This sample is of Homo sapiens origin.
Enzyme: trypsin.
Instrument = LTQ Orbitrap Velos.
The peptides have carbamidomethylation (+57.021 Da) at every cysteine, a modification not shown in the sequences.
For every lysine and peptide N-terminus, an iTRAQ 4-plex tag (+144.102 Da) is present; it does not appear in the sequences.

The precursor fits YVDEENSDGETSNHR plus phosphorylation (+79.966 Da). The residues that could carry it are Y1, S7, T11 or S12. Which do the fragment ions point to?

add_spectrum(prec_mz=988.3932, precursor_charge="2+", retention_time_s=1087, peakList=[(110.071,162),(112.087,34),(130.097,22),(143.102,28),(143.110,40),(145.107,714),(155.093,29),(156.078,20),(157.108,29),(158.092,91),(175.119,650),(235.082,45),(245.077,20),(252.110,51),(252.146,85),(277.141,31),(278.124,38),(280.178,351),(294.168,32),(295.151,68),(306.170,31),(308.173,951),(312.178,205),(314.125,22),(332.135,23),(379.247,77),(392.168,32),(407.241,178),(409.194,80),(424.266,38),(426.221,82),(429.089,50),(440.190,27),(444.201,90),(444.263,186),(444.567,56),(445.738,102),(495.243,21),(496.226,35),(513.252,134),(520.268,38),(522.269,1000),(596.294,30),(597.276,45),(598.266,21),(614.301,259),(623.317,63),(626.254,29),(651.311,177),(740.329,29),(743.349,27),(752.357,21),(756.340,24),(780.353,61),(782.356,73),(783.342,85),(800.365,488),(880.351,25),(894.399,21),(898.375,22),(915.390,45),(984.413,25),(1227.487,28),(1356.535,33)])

The modification sits at S7, so the peptide is YVDEENS(ph)DGETSNHR. Compatible with y5 at 614.301, y7 at 800.365 and y8 at 915.390: S7. Not compatible: T11. The fragment evidence, y4 at 513.252, y5 at 614.301 and y7 at 800.365, agrees with S7 but not with S12. A modification at S7 accounts for b1 at 308.173, b2 at 407.241 and b3 at 522.269, whereas one at Y1 does not.

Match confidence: high
Peak identities: 110.071 (H immonium), 112.087 (R-NH3 immonium), 157.108 (y1-H2O), 158.092 (y1-NH3), 175.119 (y1), 245.077 (int. DE), 252.110 (int. NH), 280.178 (a1), 294.168 (y2-H2O), 295.151 (y2-NH3), 308.173 (b1), 312.178 (y2), 379.247 (a2), 407.241 (b2), 409.194 (y3-NH3), 426.221 (y3), 440.190 (int. TSNH), 495.243 (y4-H2O), 496.226 (y4-NH3), 513.252 (y4), 522.269 (b3), 596.294 (y5-H2O), 597.276 (y5-NH3), 614.301 (y5), 623.317 (a4), 651.311 (b4), 743.349 (y6), 752.357 (a5), 780.353 (b5), 782.356 (y7-H2O), 783.342 (y7-NH3), 800.365 (y7), 894.399 (b6), 915.390 (y8), 984.413 (y9-H3PO4), 1356.535 (y12-H3PO4)